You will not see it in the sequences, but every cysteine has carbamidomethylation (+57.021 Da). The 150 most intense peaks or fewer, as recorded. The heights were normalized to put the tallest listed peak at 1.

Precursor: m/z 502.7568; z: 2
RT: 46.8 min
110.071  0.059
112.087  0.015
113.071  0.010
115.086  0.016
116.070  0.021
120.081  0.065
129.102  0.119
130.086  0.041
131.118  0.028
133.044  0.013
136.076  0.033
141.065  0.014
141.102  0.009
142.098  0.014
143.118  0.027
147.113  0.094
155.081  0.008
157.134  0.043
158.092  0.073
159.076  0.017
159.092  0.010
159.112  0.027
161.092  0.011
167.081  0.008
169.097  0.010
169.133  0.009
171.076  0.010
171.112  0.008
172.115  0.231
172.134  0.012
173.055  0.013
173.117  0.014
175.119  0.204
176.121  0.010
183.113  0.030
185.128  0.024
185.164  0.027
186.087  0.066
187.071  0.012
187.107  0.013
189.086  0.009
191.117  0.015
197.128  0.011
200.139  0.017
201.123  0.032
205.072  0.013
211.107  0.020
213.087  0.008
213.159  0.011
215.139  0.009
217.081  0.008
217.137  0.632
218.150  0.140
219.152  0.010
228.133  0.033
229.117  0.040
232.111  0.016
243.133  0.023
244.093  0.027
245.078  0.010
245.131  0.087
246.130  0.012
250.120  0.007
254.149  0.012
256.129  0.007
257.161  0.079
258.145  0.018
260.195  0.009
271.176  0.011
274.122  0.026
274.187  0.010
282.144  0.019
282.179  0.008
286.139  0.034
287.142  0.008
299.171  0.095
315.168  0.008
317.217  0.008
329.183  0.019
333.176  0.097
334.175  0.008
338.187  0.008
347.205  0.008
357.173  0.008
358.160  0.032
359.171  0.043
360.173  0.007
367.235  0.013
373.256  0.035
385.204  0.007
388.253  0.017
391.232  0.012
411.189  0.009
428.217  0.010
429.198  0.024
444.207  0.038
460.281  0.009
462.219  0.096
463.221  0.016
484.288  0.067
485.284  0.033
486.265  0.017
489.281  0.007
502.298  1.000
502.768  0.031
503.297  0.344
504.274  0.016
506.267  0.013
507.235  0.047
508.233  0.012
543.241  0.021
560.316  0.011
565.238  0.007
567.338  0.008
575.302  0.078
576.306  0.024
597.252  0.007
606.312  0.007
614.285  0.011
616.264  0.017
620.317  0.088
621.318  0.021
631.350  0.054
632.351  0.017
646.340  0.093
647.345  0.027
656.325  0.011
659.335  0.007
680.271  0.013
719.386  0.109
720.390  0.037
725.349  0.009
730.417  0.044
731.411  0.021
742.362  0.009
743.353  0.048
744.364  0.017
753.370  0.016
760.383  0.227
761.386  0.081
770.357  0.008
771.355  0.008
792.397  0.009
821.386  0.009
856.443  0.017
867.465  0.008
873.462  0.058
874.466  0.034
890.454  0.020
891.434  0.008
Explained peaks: 129.102 [y1-H2O]; 130.086 [y1-NH3]; 147.113 [y1]; 157.134 [AL-CO internal]; 158.092 [NA-CO internal]; 159.076 [DA-CO internal]; 185.128 [AL internal]; 186.087 [NA internal]; 187.071 [DA internal]; 200.139 [y2-H2O]; 201.123 [y2-NH3]; 215.139 [LE-CO internal]; 217.081 [ED-CO internal]; 217.137 [a2]; 218.150 [y2]; 219.152 [y2 iso1]; 228.133 [LN internal]; 243.133 [LE internal]; 245.078 [ED internal]; 245.131 [b2]; 299.171 [LNA internal]; 315.168 [y3-H2O]; 333.176 [y3]; 358.160 [LED internal]; 359.171 [b3]; 360.173 [b3 iso1]; 429.198 [ALED internal]; 444.207 [y4-H2O]; 462.219 [y4]; 463.221 [y4 iso1]; 575.302 [y5]; 576.306 [y5 iso1]; 646.340 [y6]; 647.345 [y6 iso1]; 743.353 [y7-NH3]; 760.383 [y7]; 761.386 [y7 iso1]; 856.443 [y8-NH3]; 873.462 [y8]; 874.466 [y8 iso1]
Putative peptide: MLNALEDAK
Certainty: confident
Mods: none
Formula: C42H73N11O15S
Error: -1.8 ppm
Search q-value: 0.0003
Protein match: Leucine--tRNA ligase (leuS, Q1LJ30)
Position in protein: 746-754
Species: Cupriavidus metallidurans
Measured neutral mass: 1003.499 Da
Likely interfering peptide: ICVAALNSR (2+, m/z 502.27): 175.119 [y1]; 274.122 [b2]; 560.316 [y5]; 631.350 [y6]; 730.417 [y7]; 890.454 [y8]

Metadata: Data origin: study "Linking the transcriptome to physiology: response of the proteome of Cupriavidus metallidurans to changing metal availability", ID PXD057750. The sample material stems from Cupriavidus metallidurans CH34. Sample conditions: medium: Tris-buffered mineral salt medium with sodium gluconate. Proteins were cut into peptides with trypsin. Acquired on Orbitrap Exploris 480 with HCD.